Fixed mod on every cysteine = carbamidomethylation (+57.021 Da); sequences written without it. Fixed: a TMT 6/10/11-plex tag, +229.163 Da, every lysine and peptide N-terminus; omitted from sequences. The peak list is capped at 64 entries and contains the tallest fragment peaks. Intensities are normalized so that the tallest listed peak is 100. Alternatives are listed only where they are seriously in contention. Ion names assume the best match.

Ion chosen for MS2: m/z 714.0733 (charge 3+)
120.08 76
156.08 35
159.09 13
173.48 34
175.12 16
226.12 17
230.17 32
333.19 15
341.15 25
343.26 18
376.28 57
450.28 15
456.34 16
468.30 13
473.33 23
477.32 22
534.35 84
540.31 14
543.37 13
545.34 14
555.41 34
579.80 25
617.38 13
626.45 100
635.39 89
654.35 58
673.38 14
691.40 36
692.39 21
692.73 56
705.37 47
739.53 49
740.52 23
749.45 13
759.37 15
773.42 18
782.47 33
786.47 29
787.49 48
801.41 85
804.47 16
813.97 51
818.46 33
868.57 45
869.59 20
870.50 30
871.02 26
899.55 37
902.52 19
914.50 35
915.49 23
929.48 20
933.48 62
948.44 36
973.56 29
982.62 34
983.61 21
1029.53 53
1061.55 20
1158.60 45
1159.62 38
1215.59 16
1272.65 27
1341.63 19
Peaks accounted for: y1 +R 175.12, y3 +SA 333.19, y5 +VL 545.34, y6 +C 705.37, y7 +I 818.46, y8 +D 933.48, y9 +Q 1061.55, y10 +P 1158.60, y10++ 579.80, y11 +N 1272.65, b1 +I 343.26, b2 +I 456.34, b3 +V 555.41, b4 +A 626.45, b5 +I 739.53, b6 +E 868.57, b7 +N 982.62, internal ENP 341.15, cleaved tag 230.17
Possible peptides:
#1 IIVAIENPQDICVLSAR - 99%
Mods: only the fixed ones; Calculated monoisotopic mass: 2139.1925 Da; Precursor error: +2.6 ppm; Share of listed intensity explained: 31%; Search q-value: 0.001; Observed mass: 2139.198 Da; Order not fixed by the main ion series: V13-L14, S15-A16

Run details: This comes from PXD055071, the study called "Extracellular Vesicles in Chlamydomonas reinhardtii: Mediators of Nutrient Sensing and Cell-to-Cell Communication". Biological source: Chlamydomonas reinhardtii. Experimental condition: material: extracellular vesicles from culture medium. Digestion enzyme: trypsin. Note that the data were acquired on Orbitrap Fusion with HCD fragmentation.